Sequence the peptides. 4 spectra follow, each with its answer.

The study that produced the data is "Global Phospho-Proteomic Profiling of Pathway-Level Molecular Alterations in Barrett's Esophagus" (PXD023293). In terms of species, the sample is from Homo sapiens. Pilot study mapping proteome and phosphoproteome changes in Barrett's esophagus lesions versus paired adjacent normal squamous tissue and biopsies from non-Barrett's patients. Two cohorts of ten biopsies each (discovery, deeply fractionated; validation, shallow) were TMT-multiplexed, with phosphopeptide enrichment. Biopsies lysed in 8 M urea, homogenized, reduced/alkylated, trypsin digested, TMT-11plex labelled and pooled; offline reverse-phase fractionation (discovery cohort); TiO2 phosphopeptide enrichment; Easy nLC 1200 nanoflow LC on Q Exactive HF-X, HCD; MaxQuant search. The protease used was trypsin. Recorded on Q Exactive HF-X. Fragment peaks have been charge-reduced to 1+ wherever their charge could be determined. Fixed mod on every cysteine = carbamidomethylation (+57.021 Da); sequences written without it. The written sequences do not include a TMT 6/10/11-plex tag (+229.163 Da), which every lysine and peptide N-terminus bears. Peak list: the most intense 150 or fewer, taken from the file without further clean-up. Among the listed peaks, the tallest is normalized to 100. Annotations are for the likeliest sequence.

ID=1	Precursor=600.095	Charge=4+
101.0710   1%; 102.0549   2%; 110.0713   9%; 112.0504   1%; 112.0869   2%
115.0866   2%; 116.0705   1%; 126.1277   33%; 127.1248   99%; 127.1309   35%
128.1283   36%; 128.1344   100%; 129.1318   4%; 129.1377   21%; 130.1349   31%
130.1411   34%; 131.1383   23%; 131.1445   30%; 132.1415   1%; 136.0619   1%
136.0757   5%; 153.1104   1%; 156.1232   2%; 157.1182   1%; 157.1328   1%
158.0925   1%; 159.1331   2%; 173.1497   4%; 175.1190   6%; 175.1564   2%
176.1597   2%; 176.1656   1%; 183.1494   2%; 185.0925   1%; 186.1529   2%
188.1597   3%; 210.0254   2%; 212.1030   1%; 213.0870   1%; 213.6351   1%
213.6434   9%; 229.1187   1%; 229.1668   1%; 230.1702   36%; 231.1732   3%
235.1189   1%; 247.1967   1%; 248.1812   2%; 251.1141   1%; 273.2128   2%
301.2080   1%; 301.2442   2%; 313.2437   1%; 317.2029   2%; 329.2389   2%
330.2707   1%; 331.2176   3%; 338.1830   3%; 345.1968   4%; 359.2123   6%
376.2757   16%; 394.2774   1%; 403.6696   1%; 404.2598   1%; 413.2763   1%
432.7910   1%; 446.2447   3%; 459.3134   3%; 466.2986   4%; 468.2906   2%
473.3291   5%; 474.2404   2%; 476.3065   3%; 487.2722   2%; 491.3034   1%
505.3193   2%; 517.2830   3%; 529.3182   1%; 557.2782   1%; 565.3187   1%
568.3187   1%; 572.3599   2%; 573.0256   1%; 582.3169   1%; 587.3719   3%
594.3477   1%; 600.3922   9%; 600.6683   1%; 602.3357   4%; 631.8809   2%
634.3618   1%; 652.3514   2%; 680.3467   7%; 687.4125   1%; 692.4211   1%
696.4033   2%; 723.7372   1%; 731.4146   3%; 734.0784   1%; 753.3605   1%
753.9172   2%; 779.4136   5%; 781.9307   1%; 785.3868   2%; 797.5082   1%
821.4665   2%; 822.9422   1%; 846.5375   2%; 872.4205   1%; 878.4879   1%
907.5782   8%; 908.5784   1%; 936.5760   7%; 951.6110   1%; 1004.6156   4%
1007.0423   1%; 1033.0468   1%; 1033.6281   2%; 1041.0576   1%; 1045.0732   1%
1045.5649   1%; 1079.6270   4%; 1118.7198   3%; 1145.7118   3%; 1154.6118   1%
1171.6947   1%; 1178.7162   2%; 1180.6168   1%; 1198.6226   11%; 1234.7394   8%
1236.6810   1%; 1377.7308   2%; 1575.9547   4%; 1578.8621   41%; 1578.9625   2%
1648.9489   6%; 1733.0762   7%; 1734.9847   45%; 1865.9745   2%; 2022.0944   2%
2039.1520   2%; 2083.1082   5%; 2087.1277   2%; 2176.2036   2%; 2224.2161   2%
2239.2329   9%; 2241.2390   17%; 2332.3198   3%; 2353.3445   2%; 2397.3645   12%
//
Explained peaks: 376.2757 is y1 +K, 491.3034 is y2 +D, 1234.7394 is y7, 2039.1520 is y14, 359.2123 is b1 +E, 517.2830 is b3 +TG, 680.3467 is b4 +Y, 779.4136 is b5 +V, 878.4879 is b6 +V, 582.3169 is b8^2 +ER, 2022.0944 is b14, 466.2986 is y4-H2O^2, 1033.6281 is y5-NH3, 687.4125 is y8-NH3^2, 331.2176 is a1, 652.3514 is a4, 2397.3645 is precursor, 102.0549 is E immonium, 112.0869 is R-NH3 immonium, 136.0757 is Y immonium, 230.1702 is cleaved tag, 126.1277 is reporter, 127.1248 is reporter, 127.1309 is reporter, 128.1283 is reporter, 128.1344 is reporter, 129.1318 is reporter, 129.1377 is reporter, 130.1349 is reporter, 130.1411 is reporter, 131.1383 is reporter, 131.1445 is reporter, 132.1415 is reporter 13C, 231.1732 is cleaved tag 13C
Proposed sequence: ETGYVVERPSTTKDK
Estimated probability: 99%

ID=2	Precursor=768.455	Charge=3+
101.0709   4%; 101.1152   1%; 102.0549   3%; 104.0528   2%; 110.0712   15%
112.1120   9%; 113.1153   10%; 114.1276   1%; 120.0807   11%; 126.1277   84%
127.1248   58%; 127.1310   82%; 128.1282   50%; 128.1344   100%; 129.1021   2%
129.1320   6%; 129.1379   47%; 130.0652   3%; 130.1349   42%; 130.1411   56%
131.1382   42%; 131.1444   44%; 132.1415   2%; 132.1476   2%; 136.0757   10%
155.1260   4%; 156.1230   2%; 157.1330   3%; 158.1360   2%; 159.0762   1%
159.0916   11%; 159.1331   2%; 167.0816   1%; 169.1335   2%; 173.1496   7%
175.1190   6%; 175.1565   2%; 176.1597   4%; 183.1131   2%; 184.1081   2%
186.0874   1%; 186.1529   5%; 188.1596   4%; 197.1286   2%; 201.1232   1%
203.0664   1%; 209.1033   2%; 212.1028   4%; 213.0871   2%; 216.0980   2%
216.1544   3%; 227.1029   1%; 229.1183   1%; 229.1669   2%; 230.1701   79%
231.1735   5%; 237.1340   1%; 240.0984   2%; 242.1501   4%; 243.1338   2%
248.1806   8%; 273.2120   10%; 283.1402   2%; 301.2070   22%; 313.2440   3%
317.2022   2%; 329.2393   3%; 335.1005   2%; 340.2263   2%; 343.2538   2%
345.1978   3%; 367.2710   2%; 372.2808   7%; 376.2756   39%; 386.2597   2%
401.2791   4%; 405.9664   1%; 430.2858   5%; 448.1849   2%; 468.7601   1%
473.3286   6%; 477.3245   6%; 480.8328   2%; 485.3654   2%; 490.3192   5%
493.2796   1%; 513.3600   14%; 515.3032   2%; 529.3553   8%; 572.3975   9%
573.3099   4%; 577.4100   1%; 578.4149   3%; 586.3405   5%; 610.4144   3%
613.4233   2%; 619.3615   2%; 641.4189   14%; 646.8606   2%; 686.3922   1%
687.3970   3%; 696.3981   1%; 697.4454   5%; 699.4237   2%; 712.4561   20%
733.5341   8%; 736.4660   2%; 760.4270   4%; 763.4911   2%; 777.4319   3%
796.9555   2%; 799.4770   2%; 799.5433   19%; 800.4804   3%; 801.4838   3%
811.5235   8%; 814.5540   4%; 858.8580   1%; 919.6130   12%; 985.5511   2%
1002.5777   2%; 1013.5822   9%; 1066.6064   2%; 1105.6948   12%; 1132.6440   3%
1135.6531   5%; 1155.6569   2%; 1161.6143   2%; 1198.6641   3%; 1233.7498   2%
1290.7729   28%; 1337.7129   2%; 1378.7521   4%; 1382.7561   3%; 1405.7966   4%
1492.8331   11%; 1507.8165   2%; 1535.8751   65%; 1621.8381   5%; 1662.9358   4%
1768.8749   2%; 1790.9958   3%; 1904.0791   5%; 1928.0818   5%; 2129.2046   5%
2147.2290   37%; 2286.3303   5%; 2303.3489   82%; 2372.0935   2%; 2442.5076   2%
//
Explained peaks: 376.2756 is y1 +K, 733.5341 is y2 +K, 367.2710 is y2^2, 919.6130 is y3 +W, 1105.6948 is y4 +W, 1233.7498 is y5 +Q, 1290.7729 is y6 +G, 1405.7966 is y7 +D, 1492.8331 is y8 +S, 1662.9358 is y10 +AV, 1790.9958 is y11 +Q, 1904.0791 is y12 +L, 301.2070 is b1 +A, 513.3600 is b3 +VL, 641.4189 is b4 +Q, 712.4561 is b5 +A, 811.5235 is b6 +V, 1013.5822 is b8 +SD, 1198.6641 is b10 +GQ, 1928.0818 is b13 +WWK, 273.2120 is a1, 372.2808 is a2, 485.3654 is a3, 613.4233 is a4, 2303.3489 is precursor, 101.0709 is Q immonium, 159.0916 is W immonium, 230.1701 is cleaved tag, 126.1277 is reporter, 127.1248 is reporter, 127.1310 is reporter, 128.1282 is reporter, 128.1344 is reporter, 129.1320 is reporter, 129.1379 is reporter, 130.1349 is reporter, 130.1411 is reporter, 131.1382 is reporter, 131.1444 is reporter, 132.1415 is reporter 13C, 132.1476 is reporter 13C, 231.1735 is cleaved tag 13C
Proposed sequence: AVLQAVSDGQWWKK
Estimated probability: 99%

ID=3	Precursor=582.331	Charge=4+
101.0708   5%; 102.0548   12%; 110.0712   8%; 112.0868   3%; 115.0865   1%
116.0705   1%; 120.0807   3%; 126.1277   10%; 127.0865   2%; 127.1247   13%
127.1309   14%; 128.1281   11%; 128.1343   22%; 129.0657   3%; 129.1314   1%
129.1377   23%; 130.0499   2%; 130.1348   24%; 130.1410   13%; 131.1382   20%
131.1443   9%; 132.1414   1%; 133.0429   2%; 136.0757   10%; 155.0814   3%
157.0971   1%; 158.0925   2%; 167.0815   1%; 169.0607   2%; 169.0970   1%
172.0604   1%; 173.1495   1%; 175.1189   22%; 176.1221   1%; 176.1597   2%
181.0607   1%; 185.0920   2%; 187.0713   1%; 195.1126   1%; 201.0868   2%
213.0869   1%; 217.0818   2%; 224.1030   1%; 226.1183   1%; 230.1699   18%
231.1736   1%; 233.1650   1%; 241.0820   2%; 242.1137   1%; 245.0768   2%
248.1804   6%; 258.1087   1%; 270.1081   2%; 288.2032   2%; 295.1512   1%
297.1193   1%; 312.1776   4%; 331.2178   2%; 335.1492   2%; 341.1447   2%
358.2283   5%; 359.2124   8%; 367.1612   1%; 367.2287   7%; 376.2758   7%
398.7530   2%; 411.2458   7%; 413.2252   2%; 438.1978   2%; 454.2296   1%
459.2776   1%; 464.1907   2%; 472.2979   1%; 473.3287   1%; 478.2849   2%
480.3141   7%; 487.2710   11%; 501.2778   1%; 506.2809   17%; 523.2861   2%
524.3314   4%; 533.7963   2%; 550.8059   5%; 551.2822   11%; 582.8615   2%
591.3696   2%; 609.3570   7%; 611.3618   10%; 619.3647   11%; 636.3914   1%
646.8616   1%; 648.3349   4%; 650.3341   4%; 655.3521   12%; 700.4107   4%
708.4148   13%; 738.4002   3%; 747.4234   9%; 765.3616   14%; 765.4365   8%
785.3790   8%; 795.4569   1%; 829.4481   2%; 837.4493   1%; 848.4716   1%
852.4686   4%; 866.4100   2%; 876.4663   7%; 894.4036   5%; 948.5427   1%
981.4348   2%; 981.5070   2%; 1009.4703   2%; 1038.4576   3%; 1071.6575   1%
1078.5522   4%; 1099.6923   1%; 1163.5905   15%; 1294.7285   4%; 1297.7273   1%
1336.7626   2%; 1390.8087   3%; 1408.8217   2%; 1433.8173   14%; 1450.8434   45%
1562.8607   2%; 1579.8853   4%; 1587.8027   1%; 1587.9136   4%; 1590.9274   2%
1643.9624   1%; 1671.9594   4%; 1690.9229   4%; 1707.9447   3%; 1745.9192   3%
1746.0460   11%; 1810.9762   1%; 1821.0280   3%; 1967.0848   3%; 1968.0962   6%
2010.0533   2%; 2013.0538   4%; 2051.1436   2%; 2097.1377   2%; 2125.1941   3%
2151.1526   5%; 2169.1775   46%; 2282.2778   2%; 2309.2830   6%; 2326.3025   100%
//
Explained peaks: 175.1189 is y1 +R, 501.2778 is y4 +PQT, 655.3521 is y6 +PG, 1450.8434 is y11, 1579.8853 is y12 +E, 1707.9447 is y13 +Q, 1821.0280 is y14 +I, 1968.0962 is y15 +F, 359.2124 is b1 +E, 506.2809 is b2 +F, 619.3647 is b3 +I, 747.4234 is b4 +Q, 876.4663 is b5 +E, 1671.9594 is b10, 2051.1436 is b14, 158.0925 is y1-NH3, 1336.7626 is y10-NH3, 1433.8173 is y11-NH3, 1562.8607 is y12-NH3, 1690.9229 is y13-NH3, 331.2178 is a1, 478.2849 is a2, 591.3696 is a3, 848.4716 is a5, 1643.9624 is a10, 2326.3025 is precursor, 101.0708 is Q immonium, 102.0548 is E immonium, 112.0868 is R-NH3 immonium, 120.0807 is F immonium, 230.1699 is cleaved tag, 126.1277 is reporter, 127.1247 is reporter, 127.1309 is reporter, 128.1281 is reporter, 128.1343 is reporter, 129.1314 is reporter, 129.1377 is reporter, 130.1348 is reporter, 130.1410 is reporter, 131.1382 is reporter, 131.1443 is reporter, 132.1414 is reporter 13C, 176.1221 is y1 13C, 231.1736 is cleaved tag 13C
Proposed sequence: EFIQEPAKNRPGPQTR
Estimated probability: 99%

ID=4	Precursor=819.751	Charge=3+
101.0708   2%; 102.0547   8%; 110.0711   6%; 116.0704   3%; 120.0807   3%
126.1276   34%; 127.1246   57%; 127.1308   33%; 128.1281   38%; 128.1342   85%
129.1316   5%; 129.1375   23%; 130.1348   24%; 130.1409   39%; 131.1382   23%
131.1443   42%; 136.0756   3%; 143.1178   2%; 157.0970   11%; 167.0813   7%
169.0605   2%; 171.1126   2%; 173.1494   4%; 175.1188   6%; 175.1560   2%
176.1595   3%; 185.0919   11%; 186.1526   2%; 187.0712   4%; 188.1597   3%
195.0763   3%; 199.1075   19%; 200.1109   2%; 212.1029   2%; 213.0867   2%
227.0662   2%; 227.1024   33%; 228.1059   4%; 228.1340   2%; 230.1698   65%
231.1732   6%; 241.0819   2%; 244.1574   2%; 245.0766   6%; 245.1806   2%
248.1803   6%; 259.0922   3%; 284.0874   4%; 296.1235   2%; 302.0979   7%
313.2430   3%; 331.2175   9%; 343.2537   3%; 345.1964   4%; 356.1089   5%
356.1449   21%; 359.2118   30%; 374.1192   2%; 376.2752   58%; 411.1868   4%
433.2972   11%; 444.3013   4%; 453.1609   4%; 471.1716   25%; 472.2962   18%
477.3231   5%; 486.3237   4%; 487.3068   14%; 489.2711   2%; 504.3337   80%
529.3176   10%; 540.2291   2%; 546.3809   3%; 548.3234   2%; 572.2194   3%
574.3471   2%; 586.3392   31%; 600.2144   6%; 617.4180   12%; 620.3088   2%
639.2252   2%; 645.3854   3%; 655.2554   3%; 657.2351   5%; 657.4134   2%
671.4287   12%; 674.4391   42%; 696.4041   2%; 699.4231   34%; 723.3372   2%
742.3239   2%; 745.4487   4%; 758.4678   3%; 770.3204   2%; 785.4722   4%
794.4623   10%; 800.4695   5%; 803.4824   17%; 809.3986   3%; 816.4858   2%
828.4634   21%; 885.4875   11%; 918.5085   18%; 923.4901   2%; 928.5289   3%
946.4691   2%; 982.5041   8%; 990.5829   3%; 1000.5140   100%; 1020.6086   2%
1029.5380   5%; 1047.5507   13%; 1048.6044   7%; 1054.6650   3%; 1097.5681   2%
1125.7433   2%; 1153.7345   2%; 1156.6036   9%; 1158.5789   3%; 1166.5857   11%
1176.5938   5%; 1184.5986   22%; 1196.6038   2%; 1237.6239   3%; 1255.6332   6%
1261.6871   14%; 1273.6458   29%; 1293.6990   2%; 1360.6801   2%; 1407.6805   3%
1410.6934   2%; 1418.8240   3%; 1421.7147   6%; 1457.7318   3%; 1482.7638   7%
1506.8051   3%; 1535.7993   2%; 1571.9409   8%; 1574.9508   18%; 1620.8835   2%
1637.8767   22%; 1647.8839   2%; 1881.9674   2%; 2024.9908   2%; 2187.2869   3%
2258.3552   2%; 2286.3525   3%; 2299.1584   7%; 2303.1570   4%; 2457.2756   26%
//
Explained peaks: 376.2752 is y1 +K, 504.3337 is y2 +Q, 617.4180 is y3 +I, 674.4391 is y4 +G, 803.4824 is y5 +E, 918.5085 is y6 +D, 1047.5507 is y7 +E, 1176.5938 is y8 +E, 1273.6458 is y9 +P, 1360.6801 is y10 +S, 1457.7318 is y11 +P, 359.2118 is b1 +E, 472.2962 is b2 +L, 529.3176 is b3 +G, 586.3392 is b4 +G, 699.4231 is b5 +L, 828.4634 is b6 +E, 885.4875 is b7 +G, 1000.5140 is b8 +D, 1097.5681 is b9 +P, 1184.5986 is b10 +S, 1410.6934 is b12 +PE, 486.3237 is y2-H2O, 487.3068 is y2-NH3, 244.1574 is y2-NH3^2, 657.4134 is y4-NH3, 785.4722 is y5-H2O, 1029.5380 is y7-H2O, 1158.5789 is y8-H2O, 1255.6332 is y9-H2O, 982.5041 is b8-H2O, 1166.5857 is b10-H2O, 331.2175 is a1, 444.3013 is a2, 671.4287 is a5, 800.4695 is a6, 1156.6036 is a10, 143.1178 is LG-CO internal, 157.0970 is PS-CO internal, 167.0813 is PS-H2O internal, 169.0605 is EG-H2O internal, 171.1126 is LG internal, 185.0919 is PS internal, 187.0712 is EG internal, 199.1075 is PE-CO internal, 213.0867 is DP internal, 227.0662 is ED-H2O internal, 227.1024 is PE internal, 228.1340 is LGG internal, 241.0819 is EE-H2O internal, 245.0766 is ED internal, 259.0922 is EE internal, 284.0874 is EGD-H2O internal, 302.0979 is EGD internal, 356.1089 is EED-H2O internal, 356.1449 is PEE internal, 374.1192 is EED internal, 411.1868 is PSPE internal, 471.1716 is PEED internal, 540.2291 is PSPEE internal, 600.2144 is PEEDE internal, 655.2554 is PSPEED internal, 657.2351 is PEEDEG internal, 101.0708 is Q immonium, 102.0547 is E immonium, 230.1698 is cleaved tag, 126.1276 is reporter, 127.1246 is reporter, 127.1308 is reporter, 128.1281 is reporter, 128.1342 is reporter, 129.1316 is reporter, 129.1375 is reporter, 130.1348 is reporter, 130.1409 is reporter, 131.1382 is reporter, 131.1443 is reporter, 200.1109 is PE-CO internal 13C, 228.1059 is PE internal 13C, 231.1732 is cleaved tag 13C
Proposed sequence: ELGGLEGDPSPEEDEGIQK
Estimated probability: 99%